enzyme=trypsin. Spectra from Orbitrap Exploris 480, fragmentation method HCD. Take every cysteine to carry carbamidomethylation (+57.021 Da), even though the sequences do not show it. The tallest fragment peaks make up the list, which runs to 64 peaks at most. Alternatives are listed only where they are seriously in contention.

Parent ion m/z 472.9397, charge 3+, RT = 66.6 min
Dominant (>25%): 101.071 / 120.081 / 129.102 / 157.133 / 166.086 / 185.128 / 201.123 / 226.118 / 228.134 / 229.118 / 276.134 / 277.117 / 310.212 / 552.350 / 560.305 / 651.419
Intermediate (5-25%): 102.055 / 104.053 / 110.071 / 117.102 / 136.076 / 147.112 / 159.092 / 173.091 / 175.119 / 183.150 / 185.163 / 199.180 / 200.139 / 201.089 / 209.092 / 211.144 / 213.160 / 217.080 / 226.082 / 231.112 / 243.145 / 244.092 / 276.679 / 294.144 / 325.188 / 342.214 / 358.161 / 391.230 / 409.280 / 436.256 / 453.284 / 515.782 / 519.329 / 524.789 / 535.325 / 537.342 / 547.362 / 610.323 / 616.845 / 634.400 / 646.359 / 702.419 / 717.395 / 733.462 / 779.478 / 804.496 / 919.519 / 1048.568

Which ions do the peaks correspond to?
147.112 → y1
391.230 → y3
519.329 → y4
733.462 → y6
804.496 → y7
919.519 → y8
1048.568 → y9
524.789 → y9²⁺
560.305 → y10²⁺
616.845 → y11²⁺
185.128 → b2
129.102 → y1-H2O
515.782 → y9-H2O²⁺
157.133 → a2
102.055 → immonium E
120.081 → immonium F

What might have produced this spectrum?
ALLAEDATLKPFK 0.99

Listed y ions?
y1, y3, y4, y6, y7, y8, y9, y10 and y11.

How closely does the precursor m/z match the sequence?
Calculated m/z: 472.9414; error: -3.6 ppm.

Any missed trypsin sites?
No site was missed.

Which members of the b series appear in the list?
b2.